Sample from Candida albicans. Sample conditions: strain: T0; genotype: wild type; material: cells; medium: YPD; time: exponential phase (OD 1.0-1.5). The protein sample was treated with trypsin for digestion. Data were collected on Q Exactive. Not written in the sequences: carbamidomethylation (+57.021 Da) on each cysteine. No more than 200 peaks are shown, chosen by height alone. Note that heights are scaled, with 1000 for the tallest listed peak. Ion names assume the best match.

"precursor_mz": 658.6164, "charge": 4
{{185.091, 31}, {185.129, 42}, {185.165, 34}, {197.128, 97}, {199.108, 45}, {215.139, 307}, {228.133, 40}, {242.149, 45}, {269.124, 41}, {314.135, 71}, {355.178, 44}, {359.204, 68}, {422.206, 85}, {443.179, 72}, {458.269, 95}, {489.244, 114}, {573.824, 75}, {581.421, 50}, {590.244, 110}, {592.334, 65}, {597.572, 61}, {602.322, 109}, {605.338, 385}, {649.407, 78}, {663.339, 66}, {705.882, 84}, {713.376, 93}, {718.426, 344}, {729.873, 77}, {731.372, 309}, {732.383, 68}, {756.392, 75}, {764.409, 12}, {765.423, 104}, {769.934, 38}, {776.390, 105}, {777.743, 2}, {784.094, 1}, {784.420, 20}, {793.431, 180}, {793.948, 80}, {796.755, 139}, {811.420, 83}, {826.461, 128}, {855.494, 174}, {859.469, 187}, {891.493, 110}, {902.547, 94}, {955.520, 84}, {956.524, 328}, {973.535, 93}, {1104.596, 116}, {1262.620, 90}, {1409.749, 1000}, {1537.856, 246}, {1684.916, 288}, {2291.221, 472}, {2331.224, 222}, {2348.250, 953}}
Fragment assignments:
y3: 359.204
y4: 458.269
y5: 605.338
y6: 718.426
y7: 855.494
y8: 956.524
y10²⁺: 592.334
y12: 1409.749
y13: 1537.856
y15²⁺: 891.493
y16²⁺: 955.520
y20: 2291.221
y20³⁺: 764.409
y21: 2348.250
y21-NH3: 2331.224
int. SP: 185.091
int. LT-H2O: 197.128
int. LT: 215.139
int. NL: 228.133
int. LQ: 242.149
int. PGN: 269.124
First choice: GLIGPGNLQMIKPENLTHIFVSPR
Estimated confidence: 99%
Mods: none; Matched intensity: 59%; Cleavages seen: 13 of 23; Protein match: Sedoheptulose-bisphosphatase (CAALFM_C207420WA, A0A1D8PHW0); Location: 47-70; Species: Candida albicans; Stretches of unproven order: G1-I3, P5-L8, M10-I11, P13-E14, N15-L16, S22-R24